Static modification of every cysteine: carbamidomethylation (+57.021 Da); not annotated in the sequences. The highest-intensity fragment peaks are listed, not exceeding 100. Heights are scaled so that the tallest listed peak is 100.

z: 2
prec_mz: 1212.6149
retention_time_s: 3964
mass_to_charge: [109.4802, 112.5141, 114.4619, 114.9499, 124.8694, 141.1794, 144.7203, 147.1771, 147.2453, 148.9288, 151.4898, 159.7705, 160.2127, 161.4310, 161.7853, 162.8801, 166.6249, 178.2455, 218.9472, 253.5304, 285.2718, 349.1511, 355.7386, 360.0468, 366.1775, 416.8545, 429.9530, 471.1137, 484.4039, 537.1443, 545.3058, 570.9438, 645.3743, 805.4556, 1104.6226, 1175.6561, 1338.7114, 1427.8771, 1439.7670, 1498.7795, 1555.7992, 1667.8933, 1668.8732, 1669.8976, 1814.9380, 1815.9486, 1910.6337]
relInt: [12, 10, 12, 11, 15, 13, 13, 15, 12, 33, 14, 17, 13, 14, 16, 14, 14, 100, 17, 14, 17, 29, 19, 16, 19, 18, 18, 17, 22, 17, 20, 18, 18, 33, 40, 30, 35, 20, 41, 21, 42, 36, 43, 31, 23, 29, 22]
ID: EPANPTFLDTYAWILFLQER (prob. 0.90)
Mods: none
Calculated monoisotopic mass: 2423.2161 Da
Bonds covered: 8 of 19
Neutral mass: 2423.215 Da
Residues whose order the peaks leave open: E1-T6, L8-D9, W13-I14, L15-F16, L17-R20
Marked peaks:
1439.7670 → y(11)
1104.6226 → y(8)
1667.8933 → y(13)
1338.7114 → y(10)
805.4556 → y(6)
1175.6561 → y(9)
1815.9486 → y(14) isotope
1814.9380 → y(14)
545.3058 → y(4)

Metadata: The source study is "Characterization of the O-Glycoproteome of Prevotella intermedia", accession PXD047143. In terms of species, the sample is from Prevotella intermedia ATCC 25611 = DSM 20706. Prevotella intermedia was fractionated into membrane, soluble, detergent-extracted inner membrane and outer membrane vesicle samples to characterise its O-glycoproteome. Some membrane and vesicle samples were partially deglycosylated with trifluoromethanesulfonic acid. Proteins were separated by SDS-PAGE into 12 gel segments, digested and analysed by LC-MS/MS. Recorded for this sample: strain: ATCC 25611. The digesting enzyme was trypsin. Instrument | Orbitrap Fusion Lumos.